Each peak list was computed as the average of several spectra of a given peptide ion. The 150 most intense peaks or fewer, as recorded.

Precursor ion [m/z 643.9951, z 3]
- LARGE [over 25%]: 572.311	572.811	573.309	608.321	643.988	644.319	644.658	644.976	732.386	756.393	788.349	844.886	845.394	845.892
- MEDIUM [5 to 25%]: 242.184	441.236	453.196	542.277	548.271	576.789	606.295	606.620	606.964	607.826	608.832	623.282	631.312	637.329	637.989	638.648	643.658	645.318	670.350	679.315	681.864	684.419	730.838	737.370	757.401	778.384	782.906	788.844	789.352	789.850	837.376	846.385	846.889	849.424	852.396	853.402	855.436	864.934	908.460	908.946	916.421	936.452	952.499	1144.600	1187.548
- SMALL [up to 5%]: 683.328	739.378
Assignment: LKIDC[+57.0215]LHNSAVMELMR, almost certain, 99%
Mods: carbamidomethylation on C5
Elemental formula: C81H140N24O24S3
Calculated mass: 1928.9634 Da
Order not fixed by the main ion series: C5-L6, H7-N8, E13-R16
Peaks accounted for: 548.271 [y4] | 679.315 [y5] | 778.384 [y6] | 849.424 [y7] | 936.452 [y8] | 1187.548 [y10] | 730.838 [y12²⁺] | 788.349 [y13²⁺] | 844.886 [y14²⁺] | 908.946 [y15²⁺] | 606.295 [y15³⁺] | 242.184 [b2] | 576.789 [b10²⁺] | 683.328 [b12-NH3²⁺] | 637.989 [parent-H2O³⁺] | 643.988 [parent³⁺] | 606.620 [y15³⁺+i] | 606.964 [y15³⁺+2i] | 644.319 [parent³⁺+i] | 644.658 [parent³⁺+2i] | 788.844 [y13²⁺+i] | 789.352 [y13²⁺+2i] | 789.850 [y13²⁺+3i] | 845.394 [y14²⁺+i] | 845.892 [y14²⁺+2i] | 846.385 [y14²⁺+3i]

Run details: Sample from Zea mays. These are CID spectra.